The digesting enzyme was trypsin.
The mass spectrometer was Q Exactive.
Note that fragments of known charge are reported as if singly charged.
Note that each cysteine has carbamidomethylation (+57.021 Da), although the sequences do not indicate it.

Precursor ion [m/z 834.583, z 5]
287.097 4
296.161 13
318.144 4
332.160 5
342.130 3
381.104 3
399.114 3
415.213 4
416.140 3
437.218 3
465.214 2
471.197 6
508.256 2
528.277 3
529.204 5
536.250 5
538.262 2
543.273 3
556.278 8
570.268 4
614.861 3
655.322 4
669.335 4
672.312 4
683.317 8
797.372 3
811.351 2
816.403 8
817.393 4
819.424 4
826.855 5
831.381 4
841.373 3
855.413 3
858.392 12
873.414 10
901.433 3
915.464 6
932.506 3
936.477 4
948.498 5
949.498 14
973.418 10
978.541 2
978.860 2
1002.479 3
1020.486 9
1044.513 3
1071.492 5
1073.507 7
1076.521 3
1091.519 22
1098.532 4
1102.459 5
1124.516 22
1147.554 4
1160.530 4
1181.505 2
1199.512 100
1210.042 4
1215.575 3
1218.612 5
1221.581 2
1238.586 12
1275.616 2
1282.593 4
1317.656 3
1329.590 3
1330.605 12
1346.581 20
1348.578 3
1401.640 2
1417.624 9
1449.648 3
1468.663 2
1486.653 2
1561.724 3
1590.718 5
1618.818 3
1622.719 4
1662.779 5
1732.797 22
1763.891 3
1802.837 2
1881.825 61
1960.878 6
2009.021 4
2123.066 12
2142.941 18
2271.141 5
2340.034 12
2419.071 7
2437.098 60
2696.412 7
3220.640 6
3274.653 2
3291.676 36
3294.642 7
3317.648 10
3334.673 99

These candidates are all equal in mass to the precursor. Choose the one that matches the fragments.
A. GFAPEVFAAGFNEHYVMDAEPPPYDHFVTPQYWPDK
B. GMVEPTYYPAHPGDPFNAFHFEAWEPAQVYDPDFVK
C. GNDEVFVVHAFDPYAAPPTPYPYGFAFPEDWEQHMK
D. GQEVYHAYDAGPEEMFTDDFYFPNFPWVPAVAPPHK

Answer C: GNDEVFVVHAFDPYAAPPTPYPYGFAFPEDWEQHMK.

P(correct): 99%
Peak annotations: 287.097 = b3, 296.161 = internal-PPT, 318.144 = internal-PYG, 332.160 = internal-PYA, 342.130 = internal-PED, 399.114 = b4-NH3, 415.213 = y3, 416.140 = b4, 465.214 = internal-PYGF, 471.197 = internal-HAFD, 536.250 = internal-PYGFA, 543.273 = y4, 556.278 = internal-PPTPY, 672.312 = y5, 683.317 = internal-PYGFAF, 811.351 = y13++, 831.381 = b15++, 841.373 = y6-NH3, 858.392 = y6, 973.418 = y7, 1102.459 = y8, 1181.505 = y9-H2O, 1199.512 = y9, 1210.042 = y20-H2O++, 1215.575 = b11, 1330.605 = b12, 1346.581 = y10, 1417.624 = y11, 1468.663 = y25-H2O++, 1590.718 = b14, 1732.797 = b16, 1881.825 = y15, 2340.034 = y19, 2419.071 = y20-H2O, 2437.098 = y20